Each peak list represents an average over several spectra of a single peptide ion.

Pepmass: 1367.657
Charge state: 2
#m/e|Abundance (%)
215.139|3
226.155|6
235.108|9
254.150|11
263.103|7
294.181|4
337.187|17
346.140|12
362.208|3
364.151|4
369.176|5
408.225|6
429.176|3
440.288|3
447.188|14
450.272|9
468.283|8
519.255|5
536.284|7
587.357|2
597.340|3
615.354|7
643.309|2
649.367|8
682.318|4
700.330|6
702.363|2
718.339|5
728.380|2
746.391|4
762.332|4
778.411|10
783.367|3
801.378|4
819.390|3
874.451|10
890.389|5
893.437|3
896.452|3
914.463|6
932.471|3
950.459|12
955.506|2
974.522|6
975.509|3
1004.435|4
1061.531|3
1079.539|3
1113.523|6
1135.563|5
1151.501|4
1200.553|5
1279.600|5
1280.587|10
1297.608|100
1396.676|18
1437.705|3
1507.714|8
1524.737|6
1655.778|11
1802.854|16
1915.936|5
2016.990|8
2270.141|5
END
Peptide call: DFTTPGVTIFMQVPSYGDELQNFK (near certain, 99%)
Modified residues: none; Chemical formula: C125H184N28O39S; Share of listed intensity explained: 76%; Taxon: Escherichia coli
Fragment assignments: 215.139 TI internal | 235.108 a2 | 254.150 PGV internal | 263.103 b2 | 294.181 y2 | 346.140 b3-H2O | 362.208 TIF internal | 364.151 b3 | 408.225 y3 | 447.188 b4-H2O | 468.283 PGVTI internal | 519.255 y4-NH3 | 536.284 y4 | 615.354 PGVTIF internal | 649.367 y5 | 700.330 b7-H2O | 718.339 b7 | 778.411 y6 | 801.378 b8-H2O | 819.390 b8 | 893.437 y7 | 914.463 b9-H2O | 932.471 b9 | 950.459 y8 | 1061.531 b10-H2O | 1079.539 b10 | 1113.523 y9 | 1135.563 y20^2 | 1200.553 y10 | 1279.600 y11-H2O | 1280.587 y11-NH3 | 1297.608 y11 | 1396.676 y12 | 1437.705 b13 | 1507.714 y13-NH3 | 1524.737 y13 | 1655.778 y14 | 1802.854 y15 | 1915.936 y16 | 2016.990 y17

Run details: Biological source: Escherichia coli. The technique used to fragment the peptides was HCD.